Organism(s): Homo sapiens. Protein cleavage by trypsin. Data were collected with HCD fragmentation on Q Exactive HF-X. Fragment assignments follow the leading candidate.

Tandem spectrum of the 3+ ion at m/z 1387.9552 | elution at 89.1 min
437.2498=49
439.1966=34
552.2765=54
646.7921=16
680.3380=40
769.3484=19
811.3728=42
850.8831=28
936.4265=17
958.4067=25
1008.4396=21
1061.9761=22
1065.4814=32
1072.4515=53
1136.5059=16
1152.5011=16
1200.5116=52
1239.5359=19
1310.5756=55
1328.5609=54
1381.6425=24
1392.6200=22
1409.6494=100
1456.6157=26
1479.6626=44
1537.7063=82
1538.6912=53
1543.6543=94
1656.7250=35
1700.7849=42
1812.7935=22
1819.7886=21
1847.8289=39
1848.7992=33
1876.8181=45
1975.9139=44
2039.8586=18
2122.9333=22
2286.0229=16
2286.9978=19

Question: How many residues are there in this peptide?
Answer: 34 residues long.

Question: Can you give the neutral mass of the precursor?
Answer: That works out to 4160.844 Da: (m/z − 1.00728) × 3.

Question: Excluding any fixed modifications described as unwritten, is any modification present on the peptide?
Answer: Yes - oxidation on M28.

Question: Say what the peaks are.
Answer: b13 at 1409.6494; y12 at 1543.6543; b14 at 1537.7063; b12 at 1310.5756; y4 at 552.2765; y10 at 1328.5609; y8 at 1072.4515; y9 at 1200.5116; y3 at 437.2498; y15 at 1876.8181; b17 at 1975.9139; y12-CH4SO at 1479.6626; y6 at 811.3728; b15 at 1700.7849; y5 at 680.3380; b16 at 1847.8289; y13 at 1656.7250; int(QYF) at 439.1966; b9 at 1065.4814; b15^2 at 850.8831; y11 at 1456.6157; y7 at 958.4067; a13 at 1381.6425; b13-NH3 at 1392.6200; b18 at 2122.9333; b18^2 at 1061.9761; y14 at 1819.7886; b14^2 at 769.3484; b11 at 1239.5359; y16 at 2039.8586; b8 at 936.4265; y9-CH4SO at 1136.5059; b10 at 1152.5011; b12-H2O^2 at 646.7921; b19 at 2286.0229

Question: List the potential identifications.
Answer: SVFSERTEESSAVQYFQFYGYLSQQQNM(+15.99)MQDYVR, 95%